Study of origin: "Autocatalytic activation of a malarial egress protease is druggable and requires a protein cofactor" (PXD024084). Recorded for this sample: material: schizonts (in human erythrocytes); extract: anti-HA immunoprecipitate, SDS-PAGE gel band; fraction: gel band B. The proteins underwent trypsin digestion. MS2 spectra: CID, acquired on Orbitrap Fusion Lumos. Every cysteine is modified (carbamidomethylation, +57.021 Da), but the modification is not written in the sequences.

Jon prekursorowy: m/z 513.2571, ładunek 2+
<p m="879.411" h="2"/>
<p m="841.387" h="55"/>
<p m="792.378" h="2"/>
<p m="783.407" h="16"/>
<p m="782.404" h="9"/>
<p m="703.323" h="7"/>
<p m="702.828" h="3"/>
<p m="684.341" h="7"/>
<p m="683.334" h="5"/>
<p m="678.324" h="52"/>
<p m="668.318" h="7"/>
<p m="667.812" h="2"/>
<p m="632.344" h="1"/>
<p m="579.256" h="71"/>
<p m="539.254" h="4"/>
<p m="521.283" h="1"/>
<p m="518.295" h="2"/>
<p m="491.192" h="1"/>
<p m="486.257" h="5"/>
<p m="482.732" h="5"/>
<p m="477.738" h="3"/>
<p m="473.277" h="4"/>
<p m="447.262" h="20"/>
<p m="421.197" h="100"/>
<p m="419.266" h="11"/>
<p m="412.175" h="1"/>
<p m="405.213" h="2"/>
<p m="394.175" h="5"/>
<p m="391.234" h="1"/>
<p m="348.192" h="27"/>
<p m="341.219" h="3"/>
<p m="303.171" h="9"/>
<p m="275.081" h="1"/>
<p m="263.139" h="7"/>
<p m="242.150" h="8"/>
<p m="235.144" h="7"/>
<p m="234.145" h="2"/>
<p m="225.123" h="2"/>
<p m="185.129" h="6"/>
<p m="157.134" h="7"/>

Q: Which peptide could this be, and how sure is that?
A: ALYVANCSK
Reliability: 99%

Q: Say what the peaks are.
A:
ion	m/z
y7^2	421.197
y5	579.256
y7	841.387
y6	678.324
b3	348.192
b4	447.262
a4	419.266
internal YV-28	235.144
a2	157.134
internal YV	263.139
b2	185.129
y3	394.175
y8^2	477.738
y2	234.145
b5	518.295
b7	792.378
b8	879.411
internal NC	275.081
y4-17	491.192
b6	632.344

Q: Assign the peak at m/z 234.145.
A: m/z 234.145, ion y2, the last 2 residues (SK), charge 1+.

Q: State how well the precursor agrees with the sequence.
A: A theoretical m/z of 513.2579 puts the error at -1.5 ppm.

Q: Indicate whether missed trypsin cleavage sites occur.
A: There are none.